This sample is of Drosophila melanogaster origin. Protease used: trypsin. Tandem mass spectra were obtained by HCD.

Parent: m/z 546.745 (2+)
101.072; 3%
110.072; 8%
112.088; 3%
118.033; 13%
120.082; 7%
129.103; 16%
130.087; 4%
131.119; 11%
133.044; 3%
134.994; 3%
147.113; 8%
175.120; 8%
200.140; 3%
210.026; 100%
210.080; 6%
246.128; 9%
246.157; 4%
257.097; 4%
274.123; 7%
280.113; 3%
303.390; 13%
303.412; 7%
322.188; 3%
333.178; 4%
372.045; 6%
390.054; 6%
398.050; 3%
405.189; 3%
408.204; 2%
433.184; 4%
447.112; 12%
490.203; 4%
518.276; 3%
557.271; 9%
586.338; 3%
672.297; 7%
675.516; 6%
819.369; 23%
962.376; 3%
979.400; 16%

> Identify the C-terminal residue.
That is lysine (K).

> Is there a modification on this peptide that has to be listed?
Yes, the peptide is modified: carbamidomethylation on C2.

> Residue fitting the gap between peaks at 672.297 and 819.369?
Gap of 147.072 observed, consistent with residue mass 147.068 for phenylalanine (F).

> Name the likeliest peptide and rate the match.
IC[Carbamidomethyl]FDSHGEK (0.99)

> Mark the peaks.
mz,ion
110.072,H immonium
120.082,F immonium
129.103,y1-H2O
130.087,y1-NH3
133.044,C(cam) immonium
147.113,y1
246.128,a2
274.123,b2
333.178,y3
490.203,y8++
557.271,y5
672.297,y6
819.369,y7
962.376,y8-NH3
979.400,y8

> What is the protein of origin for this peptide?
Large ribosomal subunit protein mL64 (CRIF, Q9VP13), residues 97 to 105.